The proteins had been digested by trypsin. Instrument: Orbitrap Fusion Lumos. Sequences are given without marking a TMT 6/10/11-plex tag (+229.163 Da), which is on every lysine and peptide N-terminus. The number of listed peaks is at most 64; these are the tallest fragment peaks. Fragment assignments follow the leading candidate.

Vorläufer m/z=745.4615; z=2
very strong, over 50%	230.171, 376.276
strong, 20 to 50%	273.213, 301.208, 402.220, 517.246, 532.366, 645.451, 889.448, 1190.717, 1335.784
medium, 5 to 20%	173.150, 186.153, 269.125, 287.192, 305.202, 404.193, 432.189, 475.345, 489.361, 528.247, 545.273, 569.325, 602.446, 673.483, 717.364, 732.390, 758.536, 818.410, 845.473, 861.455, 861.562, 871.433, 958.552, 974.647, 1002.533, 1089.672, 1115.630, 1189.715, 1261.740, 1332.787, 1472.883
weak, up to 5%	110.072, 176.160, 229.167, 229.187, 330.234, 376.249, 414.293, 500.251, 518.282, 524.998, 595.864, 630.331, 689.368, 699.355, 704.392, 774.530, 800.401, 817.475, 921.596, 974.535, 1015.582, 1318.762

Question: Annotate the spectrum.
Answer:
  230.171 tag ion
  269.125 int. PGN
  273.213 a_1
  301.208 b_1
  376.276 y_1
  432.189 int. PGNY
  475.345 y_2
  532.366 y_3
  545.273 int. PGNYL
  569.325 b_4
  645.451 y_4
  704.392 a_5
  732.390 b_5
  758.536 y_5
  817.475 a_6
  845.473 b_6
  921.596 y_6
  958.552 b_7
  1015.582 b_8
  1189.715 y_9

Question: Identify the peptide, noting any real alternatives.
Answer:
  APGNYLIGVK (99%)

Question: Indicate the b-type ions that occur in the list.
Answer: b1, b4, b5, b6, b7 and b8.

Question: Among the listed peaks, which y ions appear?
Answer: y1, y2, y3, y4, y5, y6 and y9.

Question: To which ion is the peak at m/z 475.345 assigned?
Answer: m/z 475.345 is y_2: the last 2 residues (VK), charge 1+.